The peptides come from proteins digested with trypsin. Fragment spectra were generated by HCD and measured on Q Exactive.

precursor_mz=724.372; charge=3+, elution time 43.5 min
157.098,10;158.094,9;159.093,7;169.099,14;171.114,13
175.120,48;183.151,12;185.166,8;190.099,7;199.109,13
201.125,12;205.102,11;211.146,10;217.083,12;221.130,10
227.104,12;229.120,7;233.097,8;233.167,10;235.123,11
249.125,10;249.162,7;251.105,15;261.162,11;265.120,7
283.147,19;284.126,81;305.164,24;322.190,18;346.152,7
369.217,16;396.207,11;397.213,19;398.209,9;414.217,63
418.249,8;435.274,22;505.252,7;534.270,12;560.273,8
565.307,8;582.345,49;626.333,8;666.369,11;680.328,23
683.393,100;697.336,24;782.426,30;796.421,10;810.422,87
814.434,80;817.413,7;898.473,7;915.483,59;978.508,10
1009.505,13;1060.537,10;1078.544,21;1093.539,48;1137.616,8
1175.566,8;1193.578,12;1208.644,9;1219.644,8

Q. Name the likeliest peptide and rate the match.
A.
1. YLHPEGLPADYTMTFLFR - 99%

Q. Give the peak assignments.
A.
y(1)-17 158.094
int. PA 169.099
int. GL 171.114
y(1) 175.120
int. LP-28 183.151
int. PE-28 199.109
int. TM-28 205.102
int. LP 211.146
int. TF-28 221.130
int. PE 227.104
int. TM 233.097
int. FL-28 233.167
int. HP 235.123
int. TF 249.125
a(2) 249.162
int. FL 261.162
int. YT 265.120
int. PEG 284.126
y(2)-17 305.164
y(2) 322.190
b(3)-18 396.207
int. PEGL 397.213
b(3) 414.217
y(3)-17 418.249
y(3) 435.274
y(4) 582.345
y(5)-17 666.369
y(5) 683.393
b(6) 697.336
a(7) 782.426
y(6)-18 796.421
b(7) 810.422
y(6) 814.434
y(7) 915.483
b(9) 978.508
y(8)-18 1060.537
y(8) 1078.544
b(10) 1093.539
y(9)-18 1175.566
y(9) 1193.578

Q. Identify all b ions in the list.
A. b3, b6, b7, b9 and b10.

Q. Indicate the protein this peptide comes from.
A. Collagen alpha-1(XIV) chain (Col14a1, A6HRH1, Rattus norvegicus), residues 1274 to 1291; the same sequence is also encoded elsewhere (other genes: 1).

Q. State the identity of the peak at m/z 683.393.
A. At m/z 683.393 the ion is y(5), which denotes the last 5 residues (TFLFR), charge 1+.